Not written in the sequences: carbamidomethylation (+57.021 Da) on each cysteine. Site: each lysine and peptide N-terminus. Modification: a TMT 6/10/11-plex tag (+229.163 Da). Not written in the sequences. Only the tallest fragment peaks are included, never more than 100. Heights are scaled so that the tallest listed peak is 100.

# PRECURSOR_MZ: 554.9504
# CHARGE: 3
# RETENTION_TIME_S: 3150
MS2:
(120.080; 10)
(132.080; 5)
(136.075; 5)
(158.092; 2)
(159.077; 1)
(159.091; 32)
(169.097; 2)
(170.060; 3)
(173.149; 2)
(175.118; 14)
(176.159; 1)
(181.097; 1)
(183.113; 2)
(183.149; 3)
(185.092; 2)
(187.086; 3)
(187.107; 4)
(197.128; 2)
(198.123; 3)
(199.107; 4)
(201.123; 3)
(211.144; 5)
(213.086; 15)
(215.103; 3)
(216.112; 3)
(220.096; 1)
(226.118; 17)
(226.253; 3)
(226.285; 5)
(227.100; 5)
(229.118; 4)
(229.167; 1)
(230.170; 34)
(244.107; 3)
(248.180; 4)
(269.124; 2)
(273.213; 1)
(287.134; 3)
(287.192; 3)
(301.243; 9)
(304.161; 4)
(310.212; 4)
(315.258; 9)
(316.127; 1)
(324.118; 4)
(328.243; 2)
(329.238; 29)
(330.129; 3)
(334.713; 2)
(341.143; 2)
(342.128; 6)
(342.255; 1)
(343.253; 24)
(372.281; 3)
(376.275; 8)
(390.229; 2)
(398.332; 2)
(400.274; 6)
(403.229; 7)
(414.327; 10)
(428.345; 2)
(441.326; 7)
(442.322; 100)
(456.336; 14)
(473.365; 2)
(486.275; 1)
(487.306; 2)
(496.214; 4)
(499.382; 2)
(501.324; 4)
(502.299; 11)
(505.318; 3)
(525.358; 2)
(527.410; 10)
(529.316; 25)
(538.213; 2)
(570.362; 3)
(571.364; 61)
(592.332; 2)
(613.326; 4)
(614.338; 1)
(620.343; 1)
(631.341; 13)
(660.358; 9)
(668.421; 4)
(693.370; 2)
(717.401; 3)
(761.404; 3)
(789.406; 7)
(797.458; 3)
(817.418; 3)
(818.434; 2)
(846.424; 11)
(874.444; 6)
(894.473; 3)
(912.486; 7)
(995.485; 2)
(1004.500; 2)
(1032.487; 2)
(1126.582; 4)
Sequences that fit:
1. GLEMEGWEVVER: 0.99
Modified residues: only the fixed ones
Formula: C70[13C]4H116N17[15N]O23S
Intensity explained: 29%
Matched peaks: y1 = 175.118 | y2 = 304.161 | y3 = 403.229 | y4 = 502.299 | y5 = 631.341 | y6 = 817.418 | y7 = 874.444 | b1 = 287.192 | b2 = 400.274 | b3 = 529.316 | b4 = 660.358 | b5 = 789.406 | b6 = 846.424 | b7 = 1032.487 | y1-NH3 = 158.092 | y2-NH3 = 287.134 | y5-H2O = 613.326 | a2 = 372.281 | a3 = 501.324 | a5 = 761.404 | a7 = 1004.500 | imm. W = 159.091 | intact tag = 230.170

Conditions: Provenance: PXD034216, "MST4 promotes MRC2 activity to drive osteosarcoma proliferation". The sample was taken from Homo sapiens. Conditions of this sample: strain: SaOS-2; material: osteosarcoma cells; tmt mix: MST4 overexpression and empty vector control, three replicates each. Protease for the digest: trypsin. Fragmentation by HCD; spectra measured on Orbitrap Fusion.